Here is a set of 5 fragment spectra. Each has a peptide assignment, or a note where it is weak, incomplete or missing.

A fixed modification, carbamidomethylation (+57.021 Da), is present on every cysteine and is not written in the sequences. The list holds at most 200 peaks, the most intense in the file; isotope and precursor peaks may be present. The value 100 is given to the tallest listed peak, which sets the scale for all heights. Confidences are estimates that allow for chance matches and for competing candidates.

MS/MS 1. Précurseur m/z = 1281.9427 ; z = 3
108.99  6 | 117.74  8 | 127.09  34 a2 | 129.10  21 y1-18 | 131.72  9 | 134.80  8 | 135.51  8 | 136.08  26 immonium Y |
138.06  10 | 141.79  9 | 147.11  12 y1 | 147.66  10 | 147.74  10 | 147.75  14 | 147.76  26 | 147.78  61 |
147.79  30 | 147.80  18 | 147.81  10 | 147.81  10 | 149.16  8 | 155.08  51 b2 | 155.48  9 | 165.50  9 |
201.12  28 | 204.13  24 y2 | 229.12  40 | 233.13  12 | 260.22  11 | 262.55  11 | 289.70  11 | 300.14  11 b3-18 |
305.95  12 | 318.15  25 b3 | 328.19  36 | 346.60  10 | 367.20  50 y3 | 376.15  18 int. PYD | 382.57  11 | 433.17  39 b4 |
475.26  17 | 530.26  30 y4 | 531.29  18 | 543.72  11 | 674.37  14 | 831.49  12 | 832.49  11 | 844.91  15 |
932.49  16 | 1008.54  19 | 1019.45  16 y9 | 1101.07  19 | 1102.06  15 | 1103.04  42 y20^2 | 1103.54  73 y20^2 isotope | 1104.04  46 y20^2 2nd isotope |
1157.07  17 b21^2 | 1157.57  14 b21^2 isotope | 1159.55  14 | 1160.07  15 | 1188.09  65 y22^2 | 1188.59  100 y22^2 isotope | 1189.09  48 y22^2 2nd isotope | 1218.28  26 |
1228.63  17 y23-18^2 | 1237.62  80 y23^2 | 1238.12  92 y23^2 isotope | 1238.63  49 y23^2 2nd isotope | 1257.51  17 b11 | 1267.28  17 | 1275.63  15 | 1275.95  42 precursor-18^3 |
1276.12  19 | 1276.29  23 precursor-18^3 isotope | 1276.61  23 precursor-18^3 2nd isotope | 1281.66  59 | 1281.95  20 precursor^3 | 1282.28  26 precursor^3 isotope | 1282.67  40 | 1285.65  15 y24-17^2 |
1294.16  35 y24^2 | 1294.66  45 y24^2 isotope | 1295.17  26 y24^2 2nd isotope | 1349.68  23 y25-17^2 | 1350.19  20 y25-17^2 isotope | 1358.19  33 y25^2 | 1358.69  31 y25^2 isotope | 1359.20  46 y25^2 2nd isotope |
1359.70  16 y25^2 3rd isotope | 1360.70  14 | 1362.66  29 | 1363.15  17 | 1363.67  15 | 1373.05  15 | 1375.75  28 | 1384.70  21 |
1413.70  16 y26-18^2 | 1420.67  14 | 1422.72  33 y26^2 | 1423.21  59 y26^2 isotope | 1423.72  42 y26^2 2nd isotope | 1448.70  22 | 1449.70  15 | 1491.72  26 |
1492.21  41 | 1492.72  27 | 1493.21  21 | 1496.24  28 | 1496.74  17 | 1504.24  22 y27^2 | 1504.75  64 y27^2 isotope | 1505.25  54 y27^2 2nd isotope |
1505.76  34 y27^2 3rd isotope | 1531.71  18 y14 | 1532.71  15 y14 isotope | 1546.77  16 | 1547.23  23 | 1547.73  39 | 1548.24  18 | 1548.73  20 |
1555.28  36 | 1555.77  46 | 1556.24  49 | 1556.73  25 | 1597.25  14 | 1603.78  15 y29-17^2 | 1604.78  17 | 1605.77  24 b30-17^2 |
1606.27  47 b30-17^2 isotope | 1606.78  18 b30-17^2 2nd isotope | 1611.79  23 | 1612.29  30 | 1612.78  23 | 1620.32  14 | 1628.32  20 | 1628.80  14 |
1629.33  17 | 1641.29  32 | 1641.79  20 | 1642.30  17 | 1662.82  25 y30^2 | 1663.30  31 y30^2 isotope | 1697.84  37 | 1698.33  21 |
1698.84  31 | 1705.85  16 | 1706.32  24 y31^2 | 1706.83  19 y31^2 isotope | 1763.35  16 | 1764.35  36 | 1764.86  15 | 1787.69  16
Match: GPYDSTN[Deamidated]TYEQIVGIGEFLARPLTNSNSNSSYYGK (confidence 70%) / GPYDSTNTYEQIVGIGEFLARPLTNSNSNSSYYGK via the M+1 peak (confidence 30%)
Neutral mass: 3842.806 Da

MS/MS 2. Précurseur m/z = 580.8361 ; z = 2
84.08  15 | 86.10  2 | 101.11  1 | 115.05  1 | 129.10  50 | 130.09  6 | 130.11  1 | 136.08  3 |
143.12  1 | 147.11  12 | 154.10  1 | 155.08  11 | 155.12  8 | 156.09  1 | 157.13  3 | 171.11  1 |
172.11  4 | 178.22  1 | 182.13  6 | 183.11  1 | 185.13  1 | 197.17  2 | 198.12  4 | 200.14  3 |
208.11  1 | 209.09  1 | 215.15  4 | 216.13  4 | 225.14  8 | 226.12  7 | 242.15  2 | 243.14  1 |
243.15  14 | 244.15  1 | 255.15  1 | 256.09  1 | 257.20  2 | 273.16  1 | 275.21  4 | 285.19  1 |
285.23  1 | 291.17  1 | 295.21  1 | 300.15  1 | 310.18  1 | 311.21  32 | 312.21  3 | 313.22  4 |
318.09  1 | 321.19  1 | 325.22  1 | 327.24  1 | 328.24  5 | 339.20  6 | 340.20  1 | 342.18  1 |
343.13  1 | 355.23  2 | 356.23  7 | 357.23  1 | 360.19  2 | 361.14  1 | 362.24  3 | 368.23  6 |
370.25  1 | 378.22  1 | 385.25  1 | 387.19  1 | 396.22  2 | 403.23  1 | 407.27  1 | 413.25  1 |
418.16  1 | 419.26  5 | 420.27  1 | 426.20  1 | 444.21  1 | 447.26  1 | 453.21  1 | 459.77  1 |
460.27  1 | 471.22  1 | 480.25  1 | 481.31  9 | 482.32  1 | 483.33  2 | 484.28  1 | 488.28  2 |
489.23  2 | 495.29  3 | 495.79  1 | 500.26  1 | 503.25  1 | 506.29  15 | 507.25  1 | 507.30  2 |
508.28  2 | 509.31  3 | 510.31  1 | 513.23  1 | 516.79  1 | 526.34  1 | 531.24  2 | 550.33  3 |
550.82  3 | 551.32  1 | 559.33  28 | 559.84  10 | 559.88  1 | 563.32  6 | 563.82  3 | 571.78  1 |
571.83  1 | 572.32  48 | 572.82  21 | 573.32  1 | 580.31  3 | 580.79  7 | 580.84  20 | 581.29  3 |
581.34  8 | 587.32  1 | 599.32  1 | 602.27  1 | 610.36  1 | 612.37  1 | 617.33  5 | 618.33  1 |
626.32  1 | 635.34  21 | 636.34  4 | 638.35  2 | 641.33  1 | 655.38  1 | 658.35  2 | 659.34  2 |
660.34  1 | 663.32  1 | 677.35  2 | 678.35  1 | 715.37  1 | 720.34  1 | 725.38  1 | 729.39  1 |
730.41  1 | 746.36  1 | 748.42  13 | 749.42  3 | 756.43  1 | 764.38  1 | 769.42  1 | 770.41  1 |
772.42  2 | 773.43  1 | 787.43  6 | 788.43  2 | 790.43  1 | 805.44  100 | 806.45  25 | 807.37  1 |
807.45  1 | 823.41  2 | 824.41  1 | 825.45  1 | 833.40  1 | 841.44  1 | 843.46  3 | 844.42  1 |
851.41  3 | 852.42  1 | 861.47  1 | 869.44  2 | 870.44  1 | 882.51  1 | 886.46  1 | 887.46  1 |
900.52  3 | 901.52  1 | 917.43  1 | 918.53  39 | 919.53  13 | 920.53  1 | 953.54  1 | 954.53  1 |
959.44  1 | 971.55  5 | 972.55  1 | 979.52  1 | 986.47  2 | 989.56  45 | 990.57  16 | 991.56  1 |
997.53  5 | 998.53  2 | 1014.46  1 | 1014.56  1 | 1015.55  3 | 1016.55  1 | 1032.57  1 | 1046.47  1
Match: unassigned
Neutral mass: 1159.658 Da

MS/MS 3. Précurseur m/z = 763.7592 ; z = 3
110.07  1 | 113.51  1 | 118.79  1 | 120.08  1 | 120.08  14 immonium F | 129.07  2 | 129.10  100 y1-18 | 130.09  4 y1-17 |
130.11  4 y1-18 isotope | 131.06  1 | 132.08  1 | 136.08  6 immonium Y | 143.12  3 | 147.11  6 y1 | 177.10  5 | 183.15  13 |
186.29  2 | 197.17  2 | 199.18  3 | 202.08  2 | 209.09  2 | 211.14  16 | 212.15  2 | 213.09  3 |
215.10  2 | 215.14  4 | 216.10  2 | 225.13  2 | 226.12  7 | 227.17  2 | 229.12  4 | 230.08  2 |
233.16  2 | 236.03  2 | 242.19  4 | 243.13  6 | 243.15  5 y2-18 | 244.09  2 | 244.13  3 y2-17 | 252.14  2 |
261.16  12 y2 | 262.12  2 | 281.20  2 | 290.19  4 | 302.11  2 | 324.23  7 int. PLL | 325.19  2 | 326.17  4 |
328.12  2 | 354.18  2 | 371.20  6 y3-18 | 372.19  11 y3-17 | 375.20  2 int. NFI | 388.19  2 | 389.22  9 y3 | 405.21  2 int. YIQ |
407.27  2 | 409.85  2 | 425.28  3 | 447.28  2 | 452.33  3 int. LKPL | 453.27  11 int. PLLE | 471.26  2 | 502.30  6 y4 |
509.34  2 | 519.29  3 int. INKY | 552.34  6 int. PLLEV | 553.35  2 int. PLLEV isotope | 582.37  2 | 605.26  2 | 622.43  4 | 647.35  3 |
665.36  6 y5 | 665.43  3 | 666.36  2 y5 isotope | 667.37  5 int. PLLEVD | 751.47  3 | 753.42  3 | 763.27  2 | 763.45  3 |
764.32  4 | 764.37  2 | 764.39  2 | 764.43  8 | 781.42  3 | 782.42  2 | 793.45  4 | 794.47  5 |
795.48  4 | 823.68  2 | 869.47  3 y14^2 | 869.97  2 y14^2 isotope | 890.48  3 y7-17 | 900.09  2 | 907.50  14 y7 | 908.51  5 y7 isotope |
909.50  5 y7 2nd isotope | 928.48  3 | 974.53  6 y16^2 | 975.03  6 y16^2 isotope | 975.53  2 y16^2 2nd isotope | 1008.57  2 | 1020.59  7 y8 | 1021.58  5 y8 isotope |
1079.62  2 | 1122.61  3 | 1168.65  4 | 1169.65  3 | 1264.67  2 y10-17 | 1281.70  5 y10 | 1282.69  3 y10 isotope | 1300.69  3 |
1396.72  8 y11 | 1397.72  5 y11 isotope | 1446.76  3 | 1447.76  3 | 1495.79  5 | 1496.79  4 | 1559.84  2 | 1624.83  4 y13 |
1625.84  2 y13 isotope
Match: [Acetyl]-GLKPLLEVDNFINKYIQNK via the M+1 peak (confidence 99%)
PTMs: acetylation on the N-terminus
Monoisotopic mass: 2287.2576 Da
Neutral mass: 2288.256 Da (M+1 peak)

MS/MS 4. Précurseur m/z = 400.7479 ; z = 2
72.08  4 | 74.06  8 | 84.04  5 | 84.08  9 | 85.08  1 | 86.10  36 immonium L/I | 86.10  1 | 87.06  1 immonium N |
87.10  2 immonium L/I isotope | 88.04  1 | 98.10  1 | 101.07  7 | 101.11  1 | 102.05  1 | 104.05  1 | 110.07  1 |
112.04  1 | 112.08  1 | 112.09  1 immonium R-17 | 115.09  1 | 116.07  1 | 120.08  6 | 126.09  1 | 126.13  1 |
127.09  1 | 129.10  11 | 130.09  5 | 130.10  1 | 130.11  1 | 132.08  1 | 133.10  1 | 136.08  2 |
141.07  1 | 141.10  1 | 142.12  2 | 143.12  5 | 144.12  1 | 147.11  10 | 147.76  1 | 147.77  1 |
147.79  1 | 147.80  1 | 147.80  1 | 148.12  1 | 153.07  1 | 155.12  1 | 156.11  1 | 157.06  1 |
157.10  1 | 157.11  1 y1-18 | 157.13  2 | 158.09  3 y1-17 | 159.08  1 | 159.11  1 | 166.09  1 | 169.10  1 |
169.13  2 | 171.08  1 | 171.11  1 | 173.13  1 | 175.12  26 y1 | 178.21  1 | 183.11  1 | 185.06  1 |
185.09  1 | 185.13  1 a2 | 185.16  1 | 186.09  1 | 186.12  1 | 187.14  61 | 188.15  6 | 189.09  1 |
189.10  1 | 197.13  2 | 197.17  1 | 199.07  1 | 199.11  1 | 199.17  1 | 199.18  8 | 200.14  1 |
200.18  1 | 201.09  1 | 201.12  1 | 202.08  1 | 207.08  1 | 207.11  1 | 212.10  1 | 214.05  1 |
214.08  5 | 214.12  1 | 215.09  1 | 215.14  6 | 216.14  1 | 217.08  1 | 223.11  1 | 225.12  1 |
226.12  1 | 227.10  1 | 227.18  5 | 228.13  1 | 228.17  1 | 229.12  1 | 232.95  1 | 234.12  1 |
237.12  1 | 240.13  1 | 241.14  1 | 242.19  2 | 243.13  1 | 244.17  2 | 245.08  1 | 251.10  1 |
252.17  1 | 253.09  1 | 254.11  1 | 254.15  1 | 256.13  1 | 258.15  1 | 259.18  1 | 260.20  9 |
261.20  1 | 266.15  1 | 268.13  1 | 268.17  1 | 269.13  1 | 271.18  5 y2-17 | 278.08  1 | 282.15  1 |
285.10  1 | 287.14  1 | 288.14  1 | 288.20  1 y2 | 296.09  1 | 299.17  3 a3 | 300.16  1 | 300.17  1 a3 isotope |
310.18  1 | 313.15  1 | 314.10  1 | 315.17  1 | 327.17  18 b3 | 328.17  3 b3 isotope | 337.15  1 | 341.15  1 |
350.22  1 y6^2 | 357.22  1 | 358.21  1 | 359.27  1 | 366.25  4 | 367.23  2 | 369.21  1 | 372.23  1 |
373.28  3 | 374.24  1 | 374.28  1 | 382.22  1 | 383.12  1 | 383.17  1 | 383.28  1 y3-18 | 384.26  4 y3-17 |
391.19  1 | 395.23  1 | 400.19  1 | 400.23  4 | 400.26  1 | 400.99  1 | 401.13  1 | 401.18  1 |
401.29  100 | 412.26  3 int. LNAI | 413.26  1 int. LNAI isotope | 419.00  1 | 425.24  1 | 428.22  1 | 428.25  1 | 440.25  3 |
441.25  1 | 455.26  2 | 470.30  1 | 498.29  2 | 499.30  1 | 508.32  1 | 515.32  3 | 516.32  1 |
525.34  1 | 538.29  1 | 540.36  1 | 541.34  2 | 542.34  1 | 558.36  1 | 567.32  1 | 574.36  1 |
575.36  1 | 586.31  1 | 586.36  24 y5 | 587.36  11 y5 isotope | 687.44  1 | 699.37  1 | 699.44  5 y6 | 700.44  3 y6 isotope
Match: [Acetyl]-GLNAIIR via the M+2 peak (confidence 99%)
PTMs: acetylation on the N-terminus
Monoisotopic mass: 797.4759 Da
Neutral mass: 799.481 Da (M+2 peak)

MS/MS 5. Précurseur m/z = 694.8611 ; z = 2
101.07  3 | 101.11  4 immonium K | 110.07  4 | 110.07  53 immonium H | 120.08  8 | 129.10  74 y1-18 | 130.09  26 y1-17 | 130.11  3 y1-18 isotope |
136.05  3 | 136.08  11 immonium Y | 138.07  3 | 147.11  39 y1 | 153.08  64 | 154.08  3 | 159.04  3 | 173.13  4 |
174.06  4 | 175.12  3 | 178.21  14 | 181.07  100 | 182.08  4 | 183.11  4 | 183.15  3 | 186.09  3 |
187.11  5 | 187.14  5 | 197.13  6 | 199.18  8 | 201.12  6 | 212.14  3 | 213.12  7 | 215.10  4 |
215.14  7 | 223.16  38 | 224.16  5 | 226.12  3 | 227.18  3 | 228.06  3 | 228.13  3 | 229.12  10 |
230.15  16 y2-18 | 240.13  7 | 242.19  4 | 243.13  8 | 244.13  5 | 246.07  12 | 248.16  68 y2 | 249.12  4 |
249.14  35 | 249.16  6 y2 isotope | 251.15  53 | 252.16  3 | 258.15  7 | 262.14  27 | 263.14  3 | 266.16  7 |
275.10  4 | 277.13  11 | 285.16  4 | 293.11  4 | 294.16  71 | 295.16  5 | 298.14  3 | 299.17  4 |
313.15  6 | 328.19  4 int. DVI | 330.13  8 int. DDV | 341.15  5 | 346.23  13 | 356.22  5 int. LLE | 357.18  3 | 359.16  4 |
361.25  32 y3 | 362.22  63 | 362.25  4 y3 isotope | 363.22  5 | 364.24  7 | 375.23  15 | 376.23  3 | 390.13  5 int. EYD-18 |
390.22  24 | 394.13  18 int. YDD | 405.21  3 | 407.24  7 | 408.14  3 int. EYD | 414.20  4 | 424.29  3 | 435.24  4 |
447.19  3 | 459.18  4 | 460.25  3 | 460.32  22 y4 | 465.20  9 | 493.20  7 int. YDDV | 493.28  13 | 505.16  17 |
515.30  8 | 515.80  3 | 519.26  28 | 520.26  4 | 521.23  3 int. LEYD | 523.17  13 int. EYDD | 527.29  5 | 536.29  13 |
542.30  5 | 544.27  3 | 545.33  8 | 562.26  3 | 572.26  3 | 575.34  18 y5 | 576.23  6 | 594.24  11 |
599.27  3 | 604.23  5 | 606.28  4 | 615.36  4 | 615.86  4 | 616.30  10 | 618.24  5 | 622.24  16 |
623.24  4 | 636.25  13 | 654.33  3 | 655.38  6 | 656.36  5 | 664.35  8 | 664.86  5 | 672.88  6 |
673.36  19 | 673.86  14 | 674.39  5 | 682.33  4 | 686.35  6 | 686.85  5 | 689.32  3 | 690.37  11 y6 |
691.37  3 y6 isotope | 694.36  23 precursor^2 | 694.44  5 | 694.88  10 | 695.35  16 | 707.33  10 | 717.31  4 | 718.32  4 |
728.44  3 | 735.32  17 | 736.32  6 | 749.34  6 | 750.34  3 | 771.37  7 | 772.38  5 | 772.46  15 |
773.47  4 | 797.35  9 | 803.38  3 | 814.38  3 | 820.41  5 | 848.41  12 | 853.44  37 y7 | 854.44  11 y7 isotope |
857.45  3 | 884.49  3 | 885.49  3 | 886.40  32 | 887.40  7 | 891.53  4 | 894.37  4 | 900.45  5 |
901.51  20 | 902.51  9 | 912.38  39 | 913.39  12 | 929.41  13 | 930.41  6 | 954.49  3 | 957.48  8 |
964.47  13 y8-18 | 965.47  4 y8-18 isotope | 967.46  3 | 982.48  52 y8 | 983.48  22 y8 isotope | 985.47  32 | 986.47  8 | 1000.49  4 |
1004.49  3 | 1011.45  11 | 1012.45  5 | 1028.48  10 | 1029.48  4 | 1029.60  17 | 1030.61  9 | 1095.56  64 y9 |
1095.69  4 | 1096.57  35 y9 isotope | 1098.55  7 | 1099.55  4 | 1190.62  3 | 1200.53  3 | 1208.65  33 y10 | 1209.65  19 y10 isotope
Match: [Acetyl]-HLLEYDDVITK via the M+1 peak (confidence 99%)
PTMs: acetylation on the N-terminus
Monoisotopic mass: 1386.7031 Da
Neutral mass: 1387.708 Da (M+1 peak)

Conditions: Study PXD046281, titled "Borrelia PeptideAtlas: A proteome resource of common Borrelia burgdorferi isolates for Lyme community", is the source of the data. Organism: Borreliella burgdorferi. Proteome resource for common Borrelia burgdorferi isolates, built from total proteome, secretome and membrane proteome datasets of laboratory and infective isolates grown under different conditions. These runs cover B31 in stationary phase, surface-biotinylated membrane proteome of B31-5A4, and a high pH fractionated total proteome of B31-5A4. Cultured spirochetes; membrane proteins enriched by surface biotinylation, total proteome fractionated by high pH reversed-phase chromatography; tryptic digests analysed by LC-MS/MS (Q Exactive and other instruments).